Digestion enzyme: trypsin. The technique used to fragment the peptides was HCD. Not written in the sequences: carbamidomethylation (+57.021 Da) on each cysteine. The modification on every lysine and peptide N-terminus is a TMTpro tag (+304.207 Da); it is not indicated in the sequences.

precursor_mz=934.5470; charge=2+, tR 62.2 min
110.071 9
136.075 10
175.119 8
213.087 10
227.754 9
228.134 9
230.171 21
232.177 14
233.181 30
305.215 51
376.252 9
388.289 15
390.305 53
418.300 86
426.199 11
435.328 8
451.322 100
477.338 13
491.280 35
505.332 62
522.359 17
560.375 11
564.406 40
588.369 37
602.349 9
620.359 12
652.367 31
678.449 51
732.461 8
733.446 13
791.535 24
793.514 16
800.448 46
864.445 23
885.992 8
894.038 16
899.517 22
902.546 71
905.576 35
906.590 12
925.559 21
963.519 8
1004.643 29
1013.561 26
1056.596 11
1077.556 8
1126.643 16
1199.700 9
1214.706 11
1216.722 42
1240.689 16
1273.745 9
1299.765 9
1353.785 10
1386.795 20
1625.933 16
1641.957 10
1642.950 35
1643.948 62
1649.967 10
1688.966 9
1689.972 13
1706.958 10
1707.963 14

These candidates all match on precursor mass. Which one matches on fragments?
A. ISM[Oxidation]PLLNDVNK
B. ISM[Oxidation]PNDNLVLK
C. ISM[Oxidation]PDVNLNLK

Answer: C
Matched fragment ions of the b and y series: 5 for A, 6 for B and 13 for C.

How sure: high, 99%
Fragment matches:
- PD internal, 213.087
- NL internal, 228.134
- cleaved tag, 305.215
- a1, 390.305
- b1, 418.300
- PDVN internal, 426.199
- y1, 451.322
- a2, 477.338
- b2, 505.332
- y2, 564.406
- b3-CH4SO, 588.369
- b3, 652.367
- y3, 678.449
- y4, 791.535
- b5-CH4SO, 800.448
- b5, 864.445
- b6-CH4SO, 899.517
- p-CH4SO++, 902.546
- y5, 905.576
- b6, 963.519
- y6, 1004.643
- b7-CH4SO, 1013.561
- b7, 1077.556
- b8-CH4SO, 1126.643
- y8-NH3, 1199.700
- y8, 1216.722
- b9-CH4SO, 1240.689
- y9-CH4SO, 1299.765
- y10-CH4SO, 1386.795